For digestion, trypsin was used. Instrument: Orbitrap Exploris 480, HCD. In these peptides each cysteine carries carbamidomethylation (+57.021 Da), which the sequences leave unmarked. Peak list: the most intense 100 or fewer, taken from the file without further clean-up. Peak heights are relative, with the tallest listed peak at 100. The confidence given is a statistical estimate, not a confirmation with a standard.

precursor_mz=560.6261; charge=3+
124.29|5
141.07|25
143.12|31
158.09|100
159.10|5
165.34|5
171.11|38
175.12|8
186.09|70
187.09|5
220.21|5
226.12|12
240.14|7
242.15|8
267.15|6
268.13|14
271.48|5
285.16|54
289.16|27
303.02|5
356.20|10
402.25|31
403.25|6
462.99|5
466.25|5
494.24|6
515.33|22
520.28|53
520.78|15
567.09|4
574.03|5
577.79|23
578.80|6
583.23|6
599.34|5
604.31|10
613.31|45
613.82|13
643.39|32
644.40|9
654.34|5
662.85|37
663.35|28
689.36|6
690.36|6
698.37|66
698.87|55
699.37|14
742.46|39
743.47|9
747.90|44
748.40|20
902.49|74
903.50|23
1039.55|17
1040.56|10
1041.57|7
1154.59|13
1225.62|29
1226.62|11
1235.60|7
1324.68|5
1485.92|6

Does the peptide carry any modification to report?
No, none.

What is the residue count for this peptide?
Number of residues: 16.

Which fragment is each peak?
m/z 175.12: y1
m/z 289.16: y3
m/z 402.25: y4
m/z 515.33: y5
m/z 643.39: y6
m/z 742.46: y7
m/z 902.49: y8
m/z 1039.55: y9
m/z 520.28: y9²⁺
m/z 1154.59: y10
m/z 577.79: y10²⁺
m/z 1225.62: y11
m/z 613.31: y11²⁺
m/z 1324.68: y12
m/z 662.85: y12²⁺
m/z 698.37: y13²⁺
m/z 747.90: y14²⁺
m/z 186.09: b2
m/z 285.16: b3
m/z 356.20: b4
m/z 604.31: y11-H2O²⁺
m/z 654.34: y12-NH3²⁺
m/z 689.36: y13-H2O²⁺
m/z 267.15: b3-H2O
m/z 268.13: b3-NH3
m/z 158.09: a2
m/z 143.12: internal AV-CO
m/z 171.11: internal AV
m/z 242.15: internal QI
m/z 159.10: a2 isotope
m/z 187.09: b2 isotope
m/z 403.25: y4 isotope
m/z 520.78: y9²⁺ isotope
m/z 613.82: y11²⁺ isotope
m/z 644.40: y6 isotope
m/z 663.35: y12²⁺ isotope
m/z 698.87: y13²⁺ isotope
m/z 699.37: y13²⁺ 2nd isotope
m/z 743.47: y7 isotope
m/z 748.40: y14²⁺ isotope
m/z 903.50: y8 isotope
m/z 1040.56: y9 isotope
m/z 1041.57: y9 2nd isotope
m/z 1226.62: y11 isotope

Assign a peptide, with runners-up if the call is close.
* NAVAVADHCVQILGGR 0.99

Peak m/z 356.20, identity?
The annotation at m/z 356.20 is b4, which stands for the first 4 residues (NAVA), charge 1+.

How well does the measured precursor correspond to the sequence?
Taking 560.6264 as the calculated m/z, the error equals -0.5 ppm.

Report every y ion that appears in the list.
y1, y3, y4, y5, y6, y7, y8, y9, y10, y11, y12, y13 and y14.